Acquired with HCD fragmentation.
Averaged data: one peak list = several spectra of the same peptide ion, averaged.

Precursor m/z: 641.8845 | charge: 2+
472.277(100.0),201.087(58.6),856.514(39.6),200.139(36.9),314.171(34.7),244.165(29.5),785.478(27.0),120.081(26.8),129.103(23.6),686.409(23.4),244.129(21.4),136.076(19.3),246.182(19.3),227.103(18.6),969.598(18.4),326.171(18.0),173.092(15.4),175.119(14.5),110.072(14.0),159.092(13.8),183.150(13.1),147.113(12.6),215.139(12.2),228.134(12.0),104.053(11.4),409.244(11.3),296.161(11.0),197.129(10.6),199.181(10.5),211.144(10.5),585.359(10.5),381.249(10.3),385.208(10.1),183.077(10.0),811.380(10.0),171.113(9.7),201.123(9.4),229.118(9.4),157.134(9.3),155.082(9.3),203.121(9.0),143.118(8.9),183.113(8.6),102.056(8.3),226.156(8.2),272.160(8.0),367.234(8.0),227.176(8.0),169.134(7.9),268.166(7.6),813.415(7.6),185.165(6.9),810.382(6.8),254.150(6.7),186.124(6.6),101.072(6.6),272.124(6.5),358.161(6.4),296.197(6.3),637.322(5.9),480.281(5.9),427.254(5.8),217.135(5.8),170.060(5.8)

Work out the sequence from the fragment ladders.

The precursor ion at m/z 641.8845 carries charge 2+, so its neutral mass is 1281.754 Da.

y ions in order from the C-terminus, measured from water plus a proton (19.018):
y1 147.113: +128.095 = K
y2 246.182: +99.069 = V
y4 472.277: +226.095 = possibly E + P
y5 585.359: +113.082 = L/I
y6 686.409: +101.050 = T
y7 785.478: +99.069 = V
y8 856.514: +71.036 = A
y9 969.598: +113.084 = L/I
Last y -> MH+ (whole peptide): 313.16 = an open gap

b series, N-terminal residue first, counted from a proton (1.007):
b2 201.087: +200.080 = possibly A + E, or C + P
b3 314.171: +113.084 = L/I
b4 427.254: +113.083 = L/I

Sequence with mass gaps: {200.080}LLAVTL{226.095}VK. Read L as L or I.

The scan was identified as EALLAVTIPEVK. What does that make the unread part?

200.080: EA, 200.080 by calculation
226.095: PE, 226.095 by calculation
Peptide mass: 1281.754 Da (calculated).

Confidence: firm
Assigned peaks: {"472.277": "y4+", "201.087": "b2+", "856.514": "y8+", "314.171": "b3+", "785.478": "y7+", "129.103": "y1-H2O+", "686.409": "y6+", "246.182": "y2+", "227.103": "int. PE", "969.598": "y9+", "326.171": "int. PEV", "173.092": "a2+", "183.150": "int. IP-CO", "147.113": "y1+", "215.139": "int. TI", "409.244": "b4-H2O+", "296.161": "b3-H2O+", "197.129": "int. TI-H2O", "199.181": "int. LL-CO", "211.144": "int. IP", "585.359": "y5+", "183.077": "b2-H2O+", "171.113": "int. AV", "201.123": "int. VT", "229.118": "int. EV", "143.118": "int. AV-CO", "183.113": "int. VT-H2O", "102.056": "a1+", "272.160": "int. AVT", "227.176": "int. LL", "254.150": "int. AVT-H2O", "480.281": "b5-H2O+", "427.254": "b4+"}